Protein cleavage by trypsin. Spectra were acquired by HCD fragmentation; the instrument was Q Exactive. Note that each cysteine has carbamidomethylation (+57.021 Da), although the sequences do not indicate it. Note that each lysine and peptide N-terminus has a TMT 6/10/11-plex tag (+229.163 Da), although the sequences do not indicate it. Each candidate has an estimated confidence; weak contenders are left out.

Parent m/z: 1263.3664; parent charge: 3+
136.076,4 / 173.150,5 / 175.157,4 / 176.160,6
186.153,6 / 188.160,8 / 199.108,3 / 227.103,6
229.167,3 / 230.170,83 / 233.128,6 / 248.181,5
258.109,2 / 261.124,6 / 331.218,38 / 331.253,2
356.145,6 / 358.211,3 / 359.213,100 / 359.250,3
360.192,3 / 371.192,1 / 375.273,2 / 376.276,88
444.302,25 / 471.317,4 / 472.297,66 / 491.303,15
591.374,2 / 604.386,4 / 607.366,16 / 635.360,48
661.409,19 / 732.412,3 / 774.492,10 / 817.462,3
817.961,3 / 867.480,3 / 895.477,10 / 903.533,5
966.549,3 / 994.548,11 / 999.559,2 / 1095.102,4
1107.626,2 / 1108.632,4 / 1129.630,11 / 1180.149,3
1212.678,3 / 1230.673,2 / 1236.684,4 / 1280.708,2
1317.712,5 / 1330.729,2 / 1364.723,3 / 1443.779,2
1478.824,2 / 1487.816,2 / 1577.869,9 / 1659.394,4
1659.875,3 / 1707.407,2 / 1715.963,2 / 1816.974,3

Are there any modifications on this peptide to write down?
No modification to report.

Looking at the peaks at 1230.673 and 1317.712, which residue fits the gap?
The observed gap, 87.039, agrees with the residue mass of serine (S), 87.032.

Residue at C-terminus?
Lysine, K.

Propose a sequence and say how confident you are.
{"EIYPYVIQELRPTLNELGISTPEELGLDK": "99%"}

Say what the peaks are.
359.213 b1
376.276 y1
230.170 tag ion
472.297 b2
635.360 b3
331.218 a1
444.302 a2
661.409 y4
607.366 a3
491.303 y2
1129.630 y8
994.548 b6
774.492 y5
895.477 b5
356.145 int(PEE)
261.124 int(YP)
233.128 int(YP-CO)
227.103 int(PE)
903.533 y6
1317.712 y10
604.386 y3
136.076 Y immonium
817.961 b11++ M+1
360.192 int(PYV)
359.250 y1-NH3
867.480 a5
732.412 b4
1364.723 b9
1212.678 y20++
817.462 b11++
966.549 a6
199.108 int(PT)
1107.626 b7
1487.816 y12
258.109 int(QE)
1230.673 y9
371.192 int(IQE)

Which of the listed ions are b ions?
b1, b2, b3, b4, b5, b6, b7, b9 and b11.

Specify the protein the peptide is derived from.
Cytochrome c oxidase subunit 5A, mitochondrial (Cox5a, P12787), residues 117 to 145.

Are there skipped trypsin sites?
There are none.